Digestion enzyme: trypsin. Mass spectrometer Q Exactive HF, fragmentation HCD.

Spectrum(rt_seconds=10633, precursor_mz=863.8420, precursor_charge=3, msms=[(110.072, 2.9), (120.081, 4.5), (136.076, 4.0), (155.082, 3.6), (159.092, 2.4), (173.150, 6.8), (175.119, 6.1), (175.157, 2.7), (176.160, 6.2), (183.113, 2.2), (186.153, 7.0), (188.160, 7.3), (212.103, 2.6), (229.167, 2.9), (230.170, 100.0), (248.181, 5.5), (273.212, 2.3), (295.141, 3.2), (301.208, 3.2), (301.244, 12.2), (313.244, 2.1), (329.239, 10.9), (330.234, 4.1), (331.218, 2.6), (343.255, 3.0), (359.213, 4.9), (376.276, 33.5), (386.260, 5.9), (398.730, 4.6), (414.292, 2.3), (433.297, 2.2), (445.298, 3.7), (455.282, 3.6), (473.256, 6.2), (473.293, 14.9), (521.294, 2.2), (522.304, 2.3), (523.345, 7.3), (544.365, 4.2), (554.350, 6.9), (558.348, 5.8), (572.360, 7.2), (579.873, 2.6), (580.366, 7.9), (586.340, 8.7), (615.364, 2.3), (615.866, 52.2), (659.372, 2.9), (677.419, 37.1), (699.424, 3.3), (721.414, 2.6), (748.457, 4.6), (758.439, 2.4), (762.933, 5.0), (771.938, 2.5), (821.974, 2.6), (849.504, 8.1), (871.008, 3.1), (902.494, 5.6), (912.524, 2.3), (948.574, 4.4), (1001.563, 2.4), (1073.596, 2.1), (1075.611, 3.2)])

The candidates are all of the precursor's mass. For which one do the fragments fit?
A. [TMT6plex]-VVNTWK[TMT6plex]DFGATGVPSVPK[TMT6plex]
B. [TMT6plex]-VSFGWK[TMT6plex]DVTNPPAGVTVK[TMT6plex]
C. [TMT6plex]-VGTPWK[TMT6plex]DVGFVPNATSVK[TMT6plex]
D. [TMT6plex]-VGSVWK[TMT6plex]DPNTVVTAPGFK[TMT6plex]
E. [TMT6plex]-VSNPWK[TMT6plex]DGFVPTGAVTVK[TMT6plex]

Answer: D, [TMT6plex]-VGSVWK[TMT6plex]DPNTVVTAPGFK[TMT6plex].

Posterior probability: 0.99
Peak annotations: 230.170 (whole tag); 615.866 (b7^2); 677.419 (y4); 376.276 (y1); 473.293 (b3); 301.244 (a1); 329.239 (b1); 849.504 (y6); 580.366 (y3); 523.345 (y2); 572.360 (b4); 554.350 (b4-18); 386.260 (b2); 558.348 (b6^2); 762.933 (b10-18^2); 748.457 (y5); 120.081 (imm(F)); 948.574 (y7); 544.365 (a4); 445.298 (a3); 455.282 (b3-18); 155.082 (internal PG); 871.008 (b12^2); 659.372 (internal WK[TMT6plex]D); 721.414 (b9^2); 212.103 (internal PN); 771.938 (b10^2); 159.092 (imm(W)); 758.439 (b5); 912.524 (b13-18^2)